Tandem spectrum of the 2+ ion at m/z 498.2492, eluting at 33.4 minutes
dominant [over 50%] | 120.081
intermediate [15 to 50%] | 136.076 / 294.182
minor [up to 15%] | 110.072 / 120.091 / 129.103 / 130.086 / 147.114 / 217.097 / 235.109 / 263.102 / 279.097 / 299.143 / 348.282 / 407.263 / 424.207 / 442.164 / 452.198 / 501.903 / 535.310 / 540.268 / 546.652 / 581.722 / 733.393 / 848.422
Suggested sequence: FDYYLFK, firm, 99%
Explained intensity: 76% | Cleavages seen: 5 of 6 | Order not shown by the fragments: none
Explained peaks:
120.081 imm F
136.076 imm Y
294.182 y2
235.109 a2
129.103 y1-H2O
442.164 int. DYY
279.097 int. DY
147.114 y1
848.422 y6
733.393 y5
130.086 y1-NH3
407.263 y3
263.102 b2

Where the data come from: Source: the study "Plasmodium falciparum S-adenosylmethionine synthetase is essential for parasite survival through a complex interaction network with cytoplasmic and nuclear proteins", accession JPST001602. The sample: organism: Plasmodium falciparum; strain: NF54; extract: streptavidin pull-down of biotinylated proteins; method: nanoLC-MS/MS Orbitrap Exploris 480 DDA positive mode. The digestion used trypsin. Which fragmentation method? HCD.